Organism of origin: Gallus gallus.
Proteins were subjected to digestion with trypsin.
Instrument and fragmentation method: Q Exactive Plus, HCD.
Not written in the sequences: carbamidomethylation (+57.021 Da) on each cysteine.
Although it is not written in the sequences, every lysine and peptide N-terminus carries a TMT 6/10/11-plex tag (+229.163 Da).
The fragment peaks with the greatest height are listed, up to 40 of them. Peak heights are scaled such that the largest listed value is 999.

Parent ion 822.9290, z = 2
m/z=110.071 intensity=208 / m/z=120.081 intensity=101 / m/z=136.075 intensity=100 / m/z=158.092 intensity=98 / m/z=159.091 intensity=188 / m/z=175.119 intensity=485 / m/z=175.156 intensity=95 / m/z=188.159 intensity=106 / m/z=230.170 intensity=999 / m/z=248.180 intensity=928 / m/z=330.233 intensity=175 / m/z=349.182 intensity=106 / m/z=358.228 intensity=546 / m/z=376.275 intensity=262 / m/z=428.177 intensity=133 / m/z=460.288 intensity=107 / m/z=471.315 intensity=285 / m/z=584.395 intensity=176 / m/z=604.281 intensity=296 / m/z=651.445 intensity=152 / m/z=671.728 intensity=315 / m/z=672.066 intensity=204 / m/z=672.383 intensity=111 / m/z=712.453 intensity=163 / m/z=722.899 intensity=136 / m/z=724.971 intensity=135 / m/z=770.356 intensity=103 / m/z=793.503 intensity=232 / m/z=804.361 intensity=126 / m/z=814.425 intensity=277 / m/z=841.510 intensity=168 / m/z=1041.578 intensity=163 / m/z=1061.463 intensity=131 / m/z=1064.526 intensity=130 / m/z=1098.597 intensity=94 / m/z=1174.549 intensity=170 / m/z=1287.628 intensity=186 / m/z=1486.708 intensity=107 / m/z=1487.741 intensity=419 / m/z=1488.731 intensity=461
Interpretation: QLLQEAEGWGER, 99%
Mods: only the fixed ones | Formula: C69[13C]4H114N19[15N]O23 | Theoretical neutral mass: 1643.8470 Da | Cleavages seen: 8 of 11 | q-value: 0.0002 | Organism: Gallus gallus | Neutral mass: 1643.843 Da | Residues whose order the peaks leave open: A6-E7, W9-E11
Fragment ions: y1-NH3 158.092; immonium W 159.091; y1 175.119; whole tag 230.170; a1 330.233; b1 358.228; b2 471.315; b3 584.395; y5 604.281; b4 712.453; y7 804.361; b7 1041.578; y9 1061.463; b8 1098.597; y10 1174.549; y11 1287.628